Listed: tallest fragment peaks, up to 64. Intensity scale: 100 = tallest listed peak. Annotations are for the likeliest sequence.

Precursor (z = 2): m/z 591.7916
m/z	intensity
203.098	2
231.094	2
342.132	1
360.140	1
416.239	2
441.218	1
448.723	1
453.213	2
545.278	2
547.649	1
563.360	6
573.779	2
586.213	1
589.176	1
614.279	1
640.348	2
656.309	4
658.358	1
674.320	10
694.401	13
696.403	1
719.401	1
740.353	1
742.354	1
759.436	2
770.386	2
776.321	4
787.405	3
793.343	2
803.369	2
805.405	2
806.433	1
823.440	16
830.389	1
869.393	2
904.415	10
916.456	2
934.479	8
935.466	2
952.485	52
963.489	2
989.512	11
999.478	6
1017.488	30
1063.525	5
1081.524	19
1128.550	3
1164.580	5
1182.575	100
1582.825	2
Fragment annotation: 563.360 [y4], 694.401 [y5 +M], 823.440 [y6 +E], 952.485 [y7 +E], 1081.524 [y8 +E], 231.094 [b2 +TE], 360.140 [b3 +E], 776.321 [b6 +EMR], 904.415 [b7 +K], 1017.488 [b8 +L], 806.433 [y6-NH3], 934.479 [y7-H2O], 935.466 [y7-NH3], 1063.525 [y8-H2O], 342.132 [b3-H2O], 999.478 [b8-H2O], 203.098 [a2], 989.512 [a8], 1182.575 [parent], 416.239 [MRK internal], 545.278 [EMRK internal]
Putative IDs:
- TEEEMRKLF [0.99]
Modified residues: none; Theoretical neutral mass: 1181.5751 Da; Mass error: -5.4 ppm; Bond coverage: 8 of 8; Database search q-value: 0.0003; From protein: Non-POU domain-containing octamer-binding protein (NONO, Q15233); Species: Homo sapiens; Precursor neutral mass: 1181.569 Da; Order taken from the database: none

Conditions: The sample originates from Homo sapiens. These peptides were analyzed without prior protease digestion. For these measurements the instrument was Bruker Daltonics timsTOF series.